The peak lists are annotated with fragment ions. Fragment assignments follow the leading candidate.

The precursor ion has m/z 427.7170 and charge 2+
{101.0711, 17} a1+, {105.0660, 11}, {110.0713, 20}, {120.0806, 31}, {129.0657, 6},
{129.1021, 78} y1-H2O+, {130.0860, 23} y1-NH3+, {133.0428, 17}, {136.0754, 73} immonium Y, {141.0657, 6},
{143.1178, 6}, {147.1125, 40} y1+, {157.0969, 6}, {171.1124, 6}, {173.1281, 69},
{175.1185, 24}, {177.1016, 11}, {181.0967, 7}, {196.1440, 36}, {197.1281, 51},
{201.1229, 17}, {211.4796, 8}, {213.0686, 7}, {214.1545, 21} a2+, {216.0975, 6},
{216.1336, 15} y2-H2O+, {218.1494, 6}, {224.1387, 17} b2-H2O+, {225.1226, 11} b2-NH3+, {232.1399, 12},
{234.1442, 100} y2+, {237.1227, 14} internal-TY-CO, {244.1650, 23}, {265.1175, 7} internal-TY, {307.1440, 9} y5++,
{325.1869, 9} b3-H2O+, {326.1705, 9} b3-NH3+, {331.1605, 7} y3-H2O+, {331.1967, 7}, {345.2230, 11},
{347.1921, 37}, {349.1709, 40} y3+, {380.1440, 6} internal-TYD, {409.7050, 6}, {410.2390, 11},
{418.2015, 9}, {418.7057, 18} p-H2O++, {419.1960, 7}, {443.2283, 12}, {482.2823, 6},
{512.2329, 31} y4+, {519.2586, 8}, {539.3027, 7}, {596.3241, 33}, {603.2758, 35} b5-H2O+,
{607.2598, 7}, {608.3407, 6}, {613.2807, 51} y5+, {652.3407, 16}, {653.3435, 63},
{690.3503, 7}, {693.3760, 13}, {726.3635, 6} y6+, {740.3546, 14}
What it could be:
- QLTYDSK, 99%
PTMs: none; Monoisotopic mass: 853.4181 Da; Error: +1.5 ppm; Neutral mass: 853.419 Da; Residues whose order the peaks leave open: none

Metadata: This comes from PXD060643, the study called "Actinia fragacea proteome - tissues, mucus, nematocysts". Sample source (organism): Actinia fragacea. Recorded for this sample: material: nematocysts; extract: SDT buffer protein extract, trypsin digest. Digestion was done with trypsin. Recorded on Q Exactive HF.